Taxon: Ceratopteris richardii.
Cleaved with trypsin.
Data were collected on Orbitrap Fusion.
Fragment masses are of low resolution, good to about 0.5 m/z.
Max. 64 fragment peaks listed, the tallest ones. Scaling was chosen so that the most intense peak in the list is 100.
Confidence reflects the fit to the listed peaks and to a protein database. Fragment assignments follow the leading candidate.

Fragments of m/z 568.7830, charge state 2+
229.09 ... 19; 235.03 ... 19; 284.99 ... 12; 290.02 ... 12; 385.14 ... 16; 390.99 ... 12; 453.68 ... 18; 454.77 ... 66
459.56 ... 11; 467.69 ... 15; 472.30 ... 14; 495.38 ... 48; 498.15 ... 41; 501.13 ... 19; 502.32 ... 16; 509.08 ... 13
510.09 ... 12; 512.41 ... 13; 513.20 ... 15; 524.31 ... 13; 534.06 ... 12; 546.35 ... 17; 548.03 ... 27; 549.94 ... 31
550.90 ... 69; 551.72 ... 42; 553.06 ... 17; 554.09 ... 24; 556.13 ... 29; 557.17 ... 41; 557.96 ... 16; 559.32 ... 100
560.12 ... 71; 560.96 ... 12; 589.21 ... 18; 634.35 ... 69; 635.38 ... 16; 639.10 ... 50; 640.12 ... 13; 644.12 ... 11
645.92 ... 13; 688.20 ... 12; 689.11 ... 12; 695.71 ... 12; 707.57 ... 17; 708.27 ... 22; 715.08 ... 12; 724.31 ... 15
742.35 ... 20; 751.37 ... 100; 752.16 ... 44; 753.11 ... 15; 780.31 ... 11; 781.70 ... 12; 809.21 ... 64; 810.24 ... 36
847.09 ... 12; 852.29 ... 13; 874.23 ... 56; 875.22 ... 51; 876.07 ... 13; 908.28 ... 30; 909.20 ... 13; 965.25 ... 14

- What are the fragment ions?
  510.09 [y4], 639.10 [y5 +E], 752.16 [y6 +I], 809.21 [y7 +G], 908.28 [y8 +V], 454.77 [y8^2+], 229.09 [b2 +DI], 385.14 [b4 +VG], 498.15 [b5 +I], 742.35 [b7 +ED], 559.32 [precursor-H2O^2+], 640.12 [y5 isotope], 753.11 [y6 isotope], 810.24 [y7 isotope], 909.20 [y8 isotope]

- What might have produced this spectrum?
  1. DIVGIEDGYR (99%)

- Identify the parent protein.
  ATP-dependent 6-phosphofructokinase (PFK, A0A8T2S021), residues 200 to 209.